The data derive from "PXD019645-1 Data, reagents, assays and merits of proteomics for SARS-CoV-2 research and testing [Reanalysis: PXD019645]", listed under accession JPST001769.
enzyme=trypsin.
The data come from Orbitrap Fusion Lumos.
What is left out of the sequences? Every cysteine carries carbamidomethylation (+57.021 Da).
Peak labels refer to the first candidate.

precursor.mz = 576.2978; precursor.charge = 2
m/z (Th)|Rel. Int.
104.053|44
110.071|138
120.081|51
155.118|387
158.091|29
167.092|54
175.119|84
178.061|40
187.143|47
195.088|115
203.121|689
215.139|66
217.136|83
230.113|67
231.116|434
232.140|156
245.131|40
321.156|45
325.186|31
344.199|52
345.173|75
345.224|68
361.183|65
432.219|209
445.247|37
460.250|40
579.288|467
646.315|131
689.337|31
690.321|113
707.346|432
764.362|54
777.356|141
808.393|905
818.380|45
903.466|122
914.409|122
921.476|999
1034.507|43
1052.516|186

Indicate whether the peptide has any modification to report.
No, none to report.

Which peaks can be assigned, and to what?
104.053 is M immonium | 120.081 is F immonium | 158.091 is y1-NH3 | 175.119 is y1 | 187.143 is internal LT-CO | 203.121 is a2 | 215.139 is internal LT | 217.136 is internal ML-CO | 230.113 is internal TQ | 231.116 is b2 | 232.140 is y2 | 245.131 is internal ML | 344.199 is b3 | 345.173 is y6-H2O^2+ | 361.183 is y3 | 432.219 is y4 | 445.247 is b4 | 579.288 is y5 | 689.337 is y6-H2O | 690.321 is y6-NH3 | 707.346 is y6 | 808.393 is y7 | 903.466 is y8-H2O | 921.476 is y8 | 1034.507 is y9-H2O | 1052.516 is y9

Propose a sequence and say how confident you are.
VMLTQFAEGR
Estimated confidence: 99%
Other possibilities: none in contention
Probably mixed in: GHNVGSLFHMADDLGR/3 at m/z 575.94, with 195.088 is b2 | 345.224 is y3 | 460.250 is y4 | 646.315 is y6 | 777.356 is y7 | 914.409 is y8